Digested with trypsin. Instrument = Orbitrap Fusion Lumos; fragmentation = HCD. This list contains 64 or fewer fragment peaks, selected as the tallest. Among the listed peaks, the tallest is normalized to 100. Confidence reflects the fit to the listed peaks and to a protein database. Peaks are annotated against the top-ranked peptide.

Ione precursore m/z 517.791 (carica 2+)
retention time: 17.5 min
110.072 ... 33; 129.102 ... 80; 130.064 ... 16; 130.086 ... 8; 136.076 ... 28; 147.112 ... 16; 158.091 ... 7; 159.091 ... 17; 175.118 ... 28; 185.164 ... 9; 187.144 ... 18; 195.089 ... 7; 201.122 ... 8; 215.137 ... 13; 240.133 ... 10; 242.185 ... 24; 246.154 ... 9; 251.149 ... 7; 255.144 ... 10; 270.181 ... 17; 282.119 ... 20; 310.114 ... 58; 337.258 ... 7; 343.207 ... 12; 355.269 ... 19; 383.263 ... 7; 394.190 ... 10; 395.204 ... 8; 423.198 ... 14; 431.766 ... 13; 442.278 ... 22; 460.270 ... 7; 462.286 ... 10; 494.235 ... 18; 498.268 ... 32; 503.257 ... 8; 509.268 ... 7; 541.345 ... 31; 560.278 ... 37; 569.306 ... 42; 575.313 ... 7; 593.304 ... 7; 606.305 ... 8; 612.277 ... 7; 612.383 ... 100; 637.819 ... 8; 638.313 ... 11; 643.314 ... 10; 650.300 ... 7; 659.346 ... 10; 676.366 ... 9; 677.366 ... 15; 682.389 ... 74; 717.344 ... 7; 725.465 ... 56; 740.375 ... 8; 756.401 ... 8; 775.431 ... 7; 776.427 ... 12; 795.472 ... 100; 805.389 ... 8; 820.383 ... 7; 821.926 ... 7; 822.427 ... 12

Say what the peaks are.
ion	m/z
y1 +R	175.118
y3 +AP	343.207
y4 +V	442.278
y5 +V	541.345
y6 +A	612.383
y7 +L	725.465
y8²⁺ +H	431.766
b3 +N[Deamidated]GH	310.114
b4 +L	423.198
b5 +A	494.235
b6 +V	593.304
y1-NH3	158.091
y2-NH3	255.144
a3	282.119
a4	395.204
internal-AVV	270.181
internal-LAVV	383.263
imm. H	110.072

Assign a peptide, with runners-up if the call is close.
  N[Deamidated]GHLAVVAPR - 99%